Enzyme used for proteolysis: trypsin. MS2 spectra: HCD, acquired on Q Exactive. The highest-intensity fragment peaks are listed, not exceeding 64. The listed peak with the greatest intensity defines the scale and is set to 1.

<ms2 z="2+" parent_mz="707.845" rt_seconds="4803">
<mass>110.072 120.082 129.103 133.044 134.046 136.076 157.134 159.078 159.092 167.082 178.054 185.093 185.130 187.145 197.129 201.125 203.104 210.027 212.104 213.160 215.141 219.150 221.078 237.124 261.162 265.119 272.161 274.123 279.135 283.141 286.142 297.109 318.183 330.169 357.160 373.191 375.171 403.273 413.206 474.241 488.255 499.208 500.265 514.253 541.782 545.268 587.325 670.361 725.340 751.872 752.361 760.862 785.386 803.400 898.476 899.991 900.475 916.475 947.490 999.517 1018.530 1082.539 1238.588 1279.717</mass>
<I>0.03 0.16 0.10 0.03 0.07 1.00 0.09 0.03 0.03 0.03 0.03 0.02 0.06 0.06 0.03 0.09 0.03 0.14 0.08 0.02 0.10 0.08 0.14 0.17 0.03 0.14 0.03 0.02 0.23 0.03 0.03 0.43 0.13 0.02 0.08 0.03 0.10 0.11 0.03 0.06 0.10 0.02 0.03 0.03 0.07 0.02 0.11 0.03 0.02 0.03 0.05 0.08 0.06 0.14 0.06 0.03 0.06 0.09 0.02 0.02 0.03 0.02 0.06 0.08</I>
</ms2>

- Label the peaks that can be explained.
  134.046 = y1 | 297.109 = y2 | 499.208 = y4 | 215.141 = b2 | 375.171 = b3 | 488.255 = b4 | 587.325 = b5 | 803.400 = b7 | 197.129 = b2-H2O | 357.160 = b3-H2O | 670.361 = b6-H2O | 785.386 = b7-H2O | 898.476 = b8-H2O | 999.517 = b9-H2O | 187.145 = a2 | 185.093 = internal TT-H2O | 201.125 = internal VT | 203.104 = internal TT | 213.160 = internal LV | 237.124 = internal TY-CO | 265.119 = internal TY | 274.123 = internal C[+57.0215]L | 330.169 = internal TDL | 373.191 = internal C[+57.0215]LV | 474.241 = internal TC[+57.0215]LV | 133.044 = C(cam) immonium | 136.076 = Y immonium

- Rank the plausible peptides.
  LTC[+57.0215]LVTDLTTYD
How sure: secure

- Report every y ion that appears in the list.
  y1, y2 and y4.

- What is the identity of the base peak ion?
  m/z 136.076 is identified as Y immonium, representing the immonium ion of tyrosine.